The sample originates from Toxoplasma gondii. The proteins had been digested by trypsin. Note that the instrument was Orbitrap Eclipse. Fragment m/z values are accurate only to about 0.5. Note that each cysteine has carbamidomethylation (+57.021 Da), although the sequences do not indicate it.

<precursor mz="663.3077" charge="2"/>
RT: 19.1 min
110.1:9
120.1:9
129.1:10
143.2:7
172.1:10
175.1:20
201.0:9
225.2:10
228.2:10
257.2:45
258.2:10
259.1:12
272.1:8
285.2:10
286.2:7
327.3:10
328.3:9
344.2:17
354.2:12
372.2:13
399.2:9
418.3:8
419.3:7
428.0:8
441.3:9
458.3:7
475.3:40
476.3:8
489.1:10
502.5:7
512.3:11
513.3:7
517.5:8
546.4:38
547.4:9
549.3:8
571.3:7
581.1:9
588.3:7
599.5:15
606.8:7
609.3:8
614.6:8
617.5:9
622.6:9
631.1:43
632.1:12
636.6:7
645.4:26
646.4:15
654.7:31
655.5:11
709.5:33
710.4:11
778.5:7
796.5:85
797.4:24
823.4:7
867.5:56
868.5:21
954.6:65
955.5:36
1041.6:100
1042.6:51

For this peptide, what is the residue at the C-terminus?
Arginine (R)

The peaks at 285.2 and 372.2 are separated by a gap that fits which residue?
Between the peaks lies a gap of 87.0, matching serine (S), for which the residue mass is 87.0.

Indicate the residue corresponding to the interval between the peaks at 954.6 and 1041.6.
They sit 87.0 apart, and that matches serine (S) (residue mass 87.0).

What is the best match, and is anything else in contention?
  GGGLSSASYAGGGER (0.99)

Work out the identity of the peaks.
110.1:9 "unknown"
120.1:9 "unknown"
129.1:10 "unknown"
143.2:7 "unknown"
172.1:10 "b3"
175.1:20 "y1"
201.0:9 "unknown"
225.2:10 "unknown"
228.2:10 "unknown"
257.2:45 "a4"
258.2:10 "unknown"
259.1:12 "unknown"
272.1:8 "unknown"
285.2:10 "b4"
286.2:7 "unknown"
327.3:10 "unknown"
328.3:9 "unknown"
344.2:17 "a5 or y3-NH3"
354.2:12 "b5-H2O"
372.2:13 "b5"
399.2:9 "unknown"
418.3:8 "y4"
419.3:7 "unknown"
428.0:8 "unknown"
441.3:9 "b6-H2O"
458.3:7 "y5-NH3"
475.3:40 "y5"
476.3:8 "y5 iso1"
489.1:10 "unknown"
502.5:7 "a7"
512.3:11 "unknown"
513.3:7 "unknown"
517.5:8 "unknown"
546.4:38 "y6"
547.4:9 "y6 iso1"
549.3:8 "unknown"
571.3:7 "unknown"
581.1:9 "unknown"
588.3:7 "unknown"
599.5:15 "b8-H2O"
606.8:7 "unknown"
609.3:8 "unknown"
614.6:8 "unknown"
617.5:9 "b8"
622.6:9 "unknown"
631.1:43 "unknown"
632.1:12 "unknown"
636.6:7 "unknown"
645.4:26 "unknown"
646.4:15 "unknown"
654.7:31 "precursor-H2O++"
655.5:11 "unknown"
709.5:33 "y7"
710.4:11 "y7 iso1"
778.5:7 "y8-H2O"
796.5:85 "y8"
797.4:24 "y8 iso1"
823.4:7 "a10"
867.5:56 "y9"
868.5:21 "y9 iso1"
954.6:65 "y10"
955.5:36 "y10 iso1"
1041.6:100 "y11"
1042.6:51 "y11 iso1"

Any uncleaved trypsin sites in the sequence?
None.